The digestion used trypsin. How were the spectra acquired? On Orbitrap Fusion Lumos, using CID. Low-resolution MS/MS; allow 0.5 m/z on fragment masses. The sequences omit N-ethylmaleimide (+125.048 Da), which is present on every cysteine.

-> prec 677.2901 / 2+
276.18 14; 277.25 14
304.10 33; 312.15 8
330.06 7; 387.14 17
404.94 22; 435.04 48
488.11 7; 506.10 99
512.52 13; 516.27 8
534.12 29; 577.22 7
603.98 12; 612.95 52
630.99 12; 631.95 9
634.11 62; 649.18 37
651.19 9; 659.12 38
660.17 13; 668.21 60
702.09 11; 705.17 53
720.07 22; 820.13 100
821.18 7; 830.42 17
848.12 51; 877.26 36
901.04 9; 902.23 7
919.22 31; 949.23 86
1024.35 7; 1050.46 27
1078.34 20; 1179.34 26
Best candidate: AGFEEDAQAMER
Posterior probability: 99%
Modifications: none
Calculated mass: 1352.5667 Da
Explained intensity: 83%
Backbone bonds with an ion: 10 of 11
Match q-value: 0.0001
Neutral mass: 1352.566 Da
Ions assigned: b3 (276.18), y2 (304.10), b4-18 (387.14), b4 (404.94), y3 (435.04), y4-18 (488.11), y4 (506.10), b5-18 (516.27), b5 (534.12), y10^2 (612.95), b6-18 (630.99), y5 (634.11), b6 (649.18), precursor-18^2 (668.21), b7-18 (702.09), y6 (705.17), b7 (720.07), y7 (820.13), y7 13C (821.18), b8 (848.12), b9-18 (901.04), b9 (919.22), y8 (949.23), b10 (1050.46), y9 (1078.34), b11 (1179.34)